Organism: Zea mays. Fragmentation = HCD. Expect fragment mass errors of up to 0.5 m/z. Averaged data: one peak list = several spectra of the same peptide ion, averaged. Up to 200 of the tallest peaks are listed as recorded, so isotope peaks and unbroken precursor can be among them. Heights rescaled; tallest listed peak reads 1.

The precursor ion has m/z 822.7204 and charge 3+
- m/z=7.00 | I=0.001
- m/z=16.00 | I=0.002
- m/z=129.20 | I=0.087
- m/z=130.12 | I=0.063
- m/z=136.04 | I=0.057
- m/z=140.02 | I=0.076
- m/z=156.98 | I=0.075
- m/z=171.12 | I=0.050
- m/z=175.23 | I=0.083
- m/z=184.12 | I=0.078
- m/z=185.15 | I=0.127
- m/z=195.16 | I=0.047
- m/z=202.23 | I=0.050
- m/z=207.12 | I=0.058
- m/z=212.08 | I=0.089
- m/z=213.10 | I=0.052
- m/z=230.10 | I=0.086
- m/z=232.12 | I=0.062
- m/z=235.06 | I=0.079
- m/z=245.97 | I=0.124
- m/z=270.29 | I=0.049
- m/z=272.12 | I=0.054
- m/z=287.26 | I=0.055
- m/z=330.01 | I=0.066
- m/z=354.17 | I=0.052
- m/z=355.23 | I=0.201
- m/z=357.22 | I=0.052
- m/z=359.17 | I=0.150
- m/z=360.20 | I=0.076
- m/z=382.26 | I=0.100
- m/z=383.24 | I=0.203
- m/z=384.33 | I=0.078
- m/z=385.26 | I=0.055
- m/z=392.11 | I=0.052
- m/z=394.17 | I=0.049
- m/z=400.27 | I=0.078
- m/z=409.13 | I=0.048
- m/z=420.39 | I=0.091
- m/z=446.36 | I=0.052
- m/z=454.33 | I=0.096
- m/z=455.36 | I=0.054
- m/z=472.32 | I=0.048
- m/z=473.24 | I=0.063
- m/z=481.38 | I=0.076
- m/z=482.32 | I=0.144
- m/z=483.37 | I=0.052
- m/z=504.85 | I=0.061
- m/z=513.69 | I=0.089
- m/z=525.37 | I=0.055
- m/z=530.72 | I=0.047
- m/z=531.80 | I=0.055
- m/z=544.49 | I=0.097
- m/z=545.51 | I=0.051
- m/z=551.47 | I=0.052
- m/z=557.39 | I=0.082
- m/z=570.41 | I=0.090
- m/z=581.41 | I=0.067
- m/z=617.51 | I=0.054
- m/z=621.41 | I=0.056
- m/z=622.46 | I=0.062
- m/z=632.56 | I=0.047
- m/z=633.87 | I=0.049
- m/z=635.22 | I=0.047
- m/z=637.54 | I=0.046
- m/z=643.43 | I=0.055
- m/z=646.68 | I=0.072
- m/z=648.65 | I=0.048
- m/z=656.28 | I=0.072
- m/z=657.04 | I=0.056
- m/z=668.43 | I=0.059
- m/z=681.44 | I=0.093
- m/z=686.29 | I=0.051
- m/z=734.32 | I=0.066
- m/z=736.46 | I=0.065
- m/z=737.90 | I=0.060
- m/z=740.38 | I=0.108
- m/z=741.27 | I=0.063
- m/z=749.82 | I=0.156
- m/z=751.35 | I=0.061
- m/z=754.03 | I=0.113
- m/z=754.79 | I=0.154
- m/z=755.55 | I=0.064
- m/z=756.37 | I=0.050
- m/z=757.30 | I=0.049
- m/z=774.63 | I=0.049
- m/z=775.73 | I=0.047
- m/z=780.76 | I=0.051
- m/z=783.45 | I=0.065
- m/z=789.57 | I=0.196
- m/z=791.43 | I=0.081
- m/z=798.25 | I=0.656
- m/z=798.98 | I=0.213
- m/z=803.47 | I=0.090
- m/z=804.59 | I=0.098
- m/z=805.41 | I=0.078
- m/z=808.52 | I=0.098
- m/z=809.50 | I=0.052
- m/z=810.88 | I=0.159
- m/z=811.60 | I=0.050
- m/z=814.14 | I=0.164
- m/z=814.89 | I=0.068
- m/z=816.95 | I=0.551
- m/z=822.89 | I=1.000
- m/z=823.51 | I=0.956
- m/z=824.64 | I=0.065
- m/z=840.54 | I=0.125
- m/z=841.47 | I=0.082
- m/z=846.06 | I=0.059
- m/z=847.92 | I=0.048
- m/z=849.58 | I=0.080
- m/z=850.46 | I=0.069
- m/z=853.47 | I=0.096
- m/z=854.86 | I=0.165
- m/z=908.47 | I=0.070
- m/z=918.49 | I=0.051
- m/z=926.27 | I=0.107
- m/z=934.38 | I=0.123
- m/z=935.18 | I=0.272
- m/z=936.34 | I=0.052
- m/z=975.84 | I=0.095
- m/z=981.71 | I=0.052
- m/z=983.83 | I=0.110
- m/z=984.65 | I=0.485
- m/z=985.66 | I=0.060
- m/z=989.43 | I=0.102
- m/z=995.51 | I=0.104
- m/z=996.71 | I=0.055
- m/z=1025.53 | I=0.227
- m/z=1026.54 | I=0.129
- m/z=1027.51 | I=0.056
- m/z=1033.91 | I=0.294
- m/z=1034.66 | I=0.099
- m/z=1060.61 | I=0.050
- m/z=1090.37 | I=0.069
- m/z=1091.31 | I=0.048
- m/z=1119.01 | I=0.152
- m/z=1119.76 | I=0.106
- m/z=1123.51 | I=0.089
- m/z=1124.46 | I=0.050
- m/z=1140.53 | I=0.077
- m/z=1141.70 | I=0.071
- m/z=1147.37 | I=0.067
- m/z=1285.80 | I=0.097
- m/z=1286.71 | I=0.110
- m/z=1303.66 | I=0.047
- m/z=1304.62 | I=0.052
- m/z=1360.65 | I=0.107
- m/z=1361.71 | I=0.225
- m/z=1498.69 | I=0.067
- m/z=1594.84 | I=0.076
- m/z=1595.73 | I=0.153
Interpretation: QTGLVVC[Carbamidomethyl]LPHGYDGQ[Deamidated]GPEHSSAR (confidence 0.99)
Mods: carbamidomethylation on C7 and deamidation on Q15
Calculated monoisotopic mass: 2465.1394 Da
Backbone bonds with an ion: 15 of 22
Residues the ladder does not order: Q1-T2, C7-L8, Y12-Q15, S20-A22
Assignments:
136.04: immonium Y
175.23: y1
202.23: a2
230.10: b2
287.26: b3
382.26: b4-18
383.24: b4-17
400.27: b4
420.39: y4
481.38: b5-18
482.32: b5-17
483.37: b5-17 M+1
557.39: y5
570.41: a6 or y16(3+)
581.41: b6-17
668.43: y6-18
681.44: y13(2+)
686.29: y6
740.38: b7-18 or b14-18(2+)
749.82: y14(2+) or b14(2+)
783.45: y7
798.25: y15(2+)
814.14: b15(2+)
816.95: p-18(3+)
840.54: y8
841.47: y8 M+1
853.47: b8-18
935.18: y17(2+)
984.65: y18(2+)
1033.91: y19(2+)
1119.01: y21(2+)
1304.62: y12
1361.71: y13
1498.69: y14
1595.73: y15